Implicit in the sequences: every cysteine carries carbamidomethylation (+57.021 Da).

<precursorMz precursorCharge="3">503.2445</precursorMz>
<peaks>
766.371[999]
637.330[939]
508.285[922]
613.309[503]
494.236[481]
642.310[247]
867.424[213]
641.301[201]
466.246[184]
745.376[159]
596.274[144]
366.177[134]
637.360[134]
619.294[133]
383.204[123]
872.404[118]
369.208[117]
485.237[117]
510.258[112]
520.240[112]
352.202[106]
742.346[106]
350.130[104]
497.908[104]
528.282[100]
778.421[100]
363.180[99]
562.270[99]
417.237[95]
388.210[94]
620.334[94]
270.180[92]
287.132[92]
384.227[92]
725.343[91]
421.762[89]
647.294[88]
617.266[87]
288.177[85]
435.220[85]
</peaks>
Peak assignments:
  508.285 y4
  637.330 y5
  766.371 y6
  867.424 y7
  366.177 b3
  494.236 b4
  641.301 b5
  742.346 b6
  613.309 a5
Rank 1: HVEQFTEEGYLR (confidence 0.99)
Monoisotopic mass: 1506.7103 Da | Error: +0.9 ppm | Matched intensity: 56% | Observed mass: 1506.712 Da | Residues the ladder does not order: H1-E3, G9-R12

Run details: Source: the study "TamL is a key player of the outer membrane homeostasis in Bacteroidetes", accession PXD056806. Organism of origin: Flavobacterium johnsoniae. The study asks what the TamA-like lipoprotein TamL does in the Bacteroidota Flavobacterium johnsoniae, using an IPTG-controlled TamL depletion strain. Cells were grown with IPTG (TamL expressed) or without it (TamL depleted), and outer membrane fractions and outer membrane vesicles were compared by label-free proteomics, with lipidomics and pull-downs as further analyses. Conditions of this sample: medium: CYE medium. Digestion protease: trypsin. The spectra were recorded on timsTOF Pro.